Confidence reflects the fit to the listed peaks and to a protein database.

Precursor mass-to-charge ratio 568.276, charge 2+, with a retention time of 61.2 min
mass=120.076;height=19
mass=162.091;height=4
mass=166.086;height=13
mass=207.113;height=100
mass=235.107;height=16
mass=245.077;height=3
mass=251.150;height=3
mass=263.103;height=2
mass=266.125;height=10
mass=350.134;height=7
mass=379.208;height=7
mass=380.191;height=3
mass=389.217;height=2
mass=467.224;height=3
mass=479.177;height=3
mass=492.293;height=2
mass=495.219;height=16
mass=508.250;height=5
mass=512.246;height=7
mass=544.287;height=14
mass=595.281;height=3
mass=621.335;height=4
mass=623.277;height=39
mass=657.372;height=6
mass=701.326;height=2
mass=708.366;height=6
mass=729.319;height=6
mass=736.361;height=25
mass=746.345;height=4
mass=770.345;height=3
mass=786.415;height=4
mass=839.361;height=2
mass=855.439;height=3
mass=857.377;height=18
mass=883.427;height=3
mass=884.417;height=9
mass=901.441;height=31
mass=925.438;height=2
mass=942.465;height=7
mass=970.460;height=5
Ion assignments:
mz,ion
166.086,y1
544.287,y4
657.372,y5
786.415,y6
901.441,y7
235.107,b2
350.134,b3
479.177,b4
729.319,b6
857.377,b7
970.460,b8
389.217,y3-H2O
883.427,y7-H2O
884.417,y7-NH3
839.361,b7-H2O
207.113,a2
701.326,a6
942.465,a8
245.077,internal DE
251.150,internal IH
263.103,internal FD
266.125,internal HQ
379.208,internal IHQ
380.191,internal EIH
492.293,internal IHQL
495.219,internal DEIH
508.250,internal EIHQ
Best match: SFDEIHQLF
Match probability: 0.99
Share of listed intensity explained: 71%
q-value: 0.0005
Protein: Beta-1,4-galactosyltransferase 6 (B4GALT6, Q9UBX8)
Taxon: Homo sapiens
Neutral mass: 1134.537 Da
Stretches of unproven order: S1-F2

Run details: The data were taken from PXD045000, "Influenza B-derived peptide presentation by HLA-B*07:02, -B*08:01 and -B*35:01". Sample from Homo sapiens. The sample: strain: C1R.B*07:02; material: B-lymphoblastoid cells; genotype: transfected with HLA-B*07:02; treatment: uninfected; extract: HLA class I peptides immunopurified with W6/32 antibody; fraction: pool 7. The samples were not digested with a protease. Instrument for these spectra: Q Exactive.